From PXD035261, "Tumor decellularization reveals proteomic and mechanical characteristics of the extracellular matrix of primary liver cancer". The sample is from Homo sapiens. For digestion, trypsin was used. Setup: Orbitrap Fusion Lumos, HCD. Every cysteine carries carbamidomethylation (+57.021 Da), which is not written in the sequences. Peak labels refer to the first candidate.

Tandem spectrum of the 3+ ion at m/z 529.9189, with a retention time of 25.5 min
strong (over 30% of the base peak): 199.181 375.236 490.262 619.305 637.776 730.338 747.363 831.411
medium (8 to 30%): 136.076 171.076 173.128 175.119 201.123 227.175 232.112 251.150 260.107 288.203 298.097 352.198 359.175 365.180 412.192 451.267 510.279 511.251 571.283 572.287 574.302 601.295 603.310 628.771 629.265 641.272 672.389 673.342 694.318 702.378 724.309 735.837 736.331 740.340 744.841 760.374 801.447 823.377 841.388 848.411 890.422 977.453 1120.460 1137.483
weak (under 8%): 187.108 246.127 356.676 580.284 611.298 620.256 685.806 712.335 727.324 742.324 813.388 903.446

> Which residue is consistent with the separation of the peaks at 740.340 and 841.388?
The spacing comes out at 101.048. That corresponds to threonine (T), residue mass 101.048.

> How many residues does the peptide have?
The peptide is 13 residues long.

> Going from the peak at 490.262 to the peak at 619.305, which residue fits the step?
The residue matching the gap of 129.043 is glutamate (E), residue mass 129.043.

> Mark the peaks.
* 175.12 = y1
* 288.20 = y2
* 375.24 = y3
* 490.26 = y4
* 619.31 = y5
* 747.36 = y6
* 848.41 = y7
* 977.45 = y8
* 1137.48 = y9
* 637.78 = y10 2+
* 694.32 = y11 2+
* 744.84 = y12 2+
* 201.12 = b2
* 451.27 = b4
* 611.30 = b5
* 740.34 = b6
* 841.39 = b7
* 601.30 = y5-H2O
* 730.34 = y6-NH3
* 365.18 = y6-H2O 2+
* 1120.46 = y9-NH3
* 628.77 = y10-H2O 2+
* 629.27 = y10-NH3 2+
* 685.81 = y11-NH3 2+
* 735.84 = y12-H2O 2+
* 736.33 = y12-NH3 2+
* 823.38 = b7-H2O
* 412.19 = b7-H2O 2+
* 173.13 = a2
* 813.39 = a7
* 251.15 = internal-LH
* 298.10 = internal-HC
* 352.20 = internal-TLH

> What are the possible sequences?
VTLHCETQEDSLR (confidence 99%)

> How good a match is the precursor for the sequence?
The calculated m/z equals 529.9192; accordingly, the error equals -0.6 ppm.

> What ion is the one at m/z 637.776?
The signal at m/z 637.776 is annotated y10 2+: the last 10 residues (HCETQEDSLR), charge 2+.

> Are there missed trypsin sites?
There are none.